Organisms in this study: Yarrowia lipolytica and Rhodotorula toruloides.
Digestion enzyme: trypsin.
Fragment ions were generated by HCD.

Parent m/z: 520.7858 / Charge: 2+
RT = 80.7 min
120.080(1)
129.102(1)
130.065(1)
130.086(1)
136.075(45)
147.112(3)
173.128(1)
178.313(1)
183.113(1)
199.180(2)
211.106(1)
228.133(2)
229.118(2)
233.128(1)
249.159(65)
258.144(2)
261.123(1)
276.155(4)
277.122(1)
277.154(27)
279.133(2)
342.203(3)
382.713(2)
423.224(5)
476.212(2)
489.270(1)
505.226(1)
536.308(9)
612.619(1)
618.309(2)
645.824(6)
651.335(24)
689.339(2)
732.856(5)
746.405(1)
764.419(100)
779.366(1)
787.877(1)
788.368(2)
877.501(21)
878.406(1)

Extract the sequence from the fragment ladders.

At charge 2+, a precursor m/z of 520.7858 gives a neutral mass of 1039.557 Da.

y ions read from the C-terminal end; the starting point is water plus a proton (19.018):
y1 147.112: +128.094 = K
y2 276.155: +129.043 = E
y3 423.224: +147.069 = F
y4 536.308: +113.084 = L/I
y5 651.335: +115.027 = D
y6 764.419: +113.084 = L/I
y7 877.501: +113.082 = L/I
Remainder from the last y ion to MH+: 163.06 = Y

With a calculated mass of 1039.559 Da, YLIDLFEK is the matched peptide. The masses do not tell L from I, so that choice is not read from the ladders.

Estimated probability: 0.99
Peak identities: F immonium = 120.080; y1-H2O = 129.102; y1-NH3 = 130.086; Y immonium = 136.075; y1 = 147.112; int ID = 229.118; a2 = 249.159; y2-H2O = 258.144; y2 = 276.155; b2 = 277.154; int LID = 342.203; y6^2 = 382.713; y3 = 423.224; int IDLF = 489.270; int DLFE = 505.226; y4 = 536.308; y5 = 651.335; y6-H2O = 746.405; y6 = 764.419; y7 = 877.501